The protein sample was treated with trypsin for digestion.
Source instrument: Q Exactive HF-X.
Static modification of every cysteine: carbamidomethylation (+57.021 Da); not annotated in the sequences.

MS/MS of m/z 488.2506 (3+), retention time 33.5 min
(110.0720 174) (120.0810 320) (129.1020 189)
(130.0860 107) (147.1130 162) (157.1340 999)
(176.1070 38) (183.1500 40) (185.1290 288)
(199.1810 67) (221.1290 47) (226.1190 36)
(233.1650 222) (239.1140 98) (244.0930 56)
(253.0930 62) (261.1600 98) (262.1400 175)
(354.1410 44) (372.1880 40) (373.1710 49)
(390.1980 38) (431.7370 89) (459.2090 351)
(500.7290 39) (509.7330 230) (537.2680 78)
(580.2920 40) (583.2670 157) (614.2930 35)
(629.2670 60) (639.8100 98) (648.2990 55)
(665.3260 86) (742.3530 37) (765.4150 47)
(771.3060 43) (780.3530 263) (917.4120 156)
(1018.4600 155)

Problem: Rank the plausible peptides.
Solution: ALLFTHDQFQDK
Reliability: 0.99

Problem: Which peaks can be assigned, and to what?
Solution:
- 110.07: immonium H
- 120.08: immonium F
- 129.10: y1-H2O+
- 130.09: y1-NH3+
- 147.11: y1+
- 157.13: a2+
- 185.13: b2+
- 233.17: LF-CO internal
- 239.11: TH internal
- 244.09: DQ internal
- 253.09: HD internal
- 261.16: LF internal
- 262.14: y2+
- 354.14: THD internal
- 372.19: y3-H2O+
- 373.17: y3-NH3+
- 390.20: y3+
- 459.21: y7++
- 500.73: y8-H2O++
- 509.73: y8++
- 537.27: y4+
- 583.27: y9++
- 639.81: y10++
- 648.30: y5-NH3+
- 665.33: y5+
- 780.35: y6+
- 917.41: y7+
- 1018.46: y8+

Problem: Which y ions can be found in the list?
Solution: y1, y2, y3, y4, y5, y6, y7, y8, y9 and y10.